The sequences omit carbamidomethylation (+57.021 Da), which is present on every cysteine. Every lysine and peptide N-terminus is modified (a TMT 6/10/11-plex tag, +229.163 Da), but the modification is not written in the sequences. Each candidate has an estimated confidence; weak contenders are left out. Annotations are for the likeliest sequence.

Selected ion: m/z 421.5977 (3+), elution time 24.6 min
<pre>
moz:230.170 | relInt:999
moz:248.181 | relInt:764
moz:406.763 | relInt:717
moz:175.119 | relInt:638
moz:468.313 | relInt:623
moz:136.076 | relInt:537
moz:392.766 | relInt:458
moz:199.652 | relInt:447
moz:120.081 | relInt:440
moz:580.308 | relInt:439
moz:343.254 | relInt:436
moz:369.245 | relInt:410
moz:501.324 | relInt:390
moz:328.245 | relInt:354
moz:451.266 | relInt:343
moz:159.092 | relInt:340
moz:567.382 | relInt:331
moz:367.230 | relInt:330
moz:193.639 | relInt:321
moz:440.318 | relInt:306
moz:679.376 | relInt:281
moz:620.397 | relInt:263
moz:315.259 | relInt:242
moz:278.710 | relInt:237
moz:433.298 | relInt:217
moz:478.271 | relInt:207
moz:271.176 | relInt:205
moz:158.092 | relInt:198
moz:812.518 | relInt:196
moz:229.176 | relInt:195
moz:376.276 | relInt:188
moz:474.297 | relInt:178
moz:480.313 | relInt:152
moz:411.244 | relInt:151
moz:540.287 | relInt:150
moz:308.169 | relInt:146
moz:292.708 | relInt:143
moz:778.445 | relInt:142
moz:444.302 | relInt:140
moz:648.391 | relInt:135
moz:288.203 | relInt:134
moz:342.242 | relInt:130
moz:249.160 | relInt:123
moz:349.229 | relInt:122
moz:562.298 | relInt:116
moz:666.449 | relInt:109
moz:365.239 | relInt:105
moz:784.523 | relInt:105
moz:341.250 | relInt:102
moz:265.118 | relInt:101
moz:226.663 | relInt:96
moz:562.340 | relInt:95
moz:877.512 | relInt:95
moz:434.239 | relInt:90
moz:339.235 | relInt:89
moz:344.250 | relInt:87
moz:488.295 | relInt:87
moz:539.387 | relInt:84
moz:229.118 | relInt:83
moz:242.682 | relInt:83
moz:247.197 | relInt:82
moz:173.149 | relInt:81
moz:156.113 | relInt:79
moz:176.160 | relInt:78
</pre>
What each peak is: 175.119: y1 +R, 288.203: y2 +L, 451.266: y3 +Y, 580.308: y4 +E, 679.376: y5 +V, 778.445: y6 +V, 877.512: y7 +V, 193.639: b1^2 +R, 292.708: b3^2 +VV, 342.242: b4^2 +V, 812.518: b5 +E, 406.763: b5^2, 488.295: b6^2 +Y, 158.092: y1-NH3, 271.176: y2-NH3, 434.239: y3-NH3, 562.298: y4-H2O, 468.313: b2-NH3, 567.382: b3-NH3, 666.449: b4-NH3, 784.523: a5, 136.076: Y immonium, 230.170: intact tag
Peptide call: RVVVEYLR (confidence 99%)
Elemental formula: C55[13C]4H100N15[15N]O14; Theoretical neutral mass: 1261.7709 Da; Precursor mass error: +0.3 ppm; Share of listed intensity explained: 44%; Backbone bonds with an ion: 7 of 7; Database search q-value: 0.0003; Protein: Exocyst complex component 3 (Exoc3, Q62825); Residues: 611-618; Taxon: Rattus norvegicus; Residues whose order the peaks leave open: none

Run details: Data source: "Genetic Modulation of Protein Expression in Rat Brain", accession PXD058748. Species of origin: Rattus norvegicus. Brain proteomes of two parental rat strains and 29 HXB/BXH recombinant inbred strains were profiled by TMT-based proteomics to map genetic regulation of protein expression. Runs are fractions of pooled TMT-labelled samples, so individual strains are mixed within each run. Sample conditions: material: whole brain. Cleaved with trypsin. Spectra from Orbitrap Fusion, fragmentation method HCD.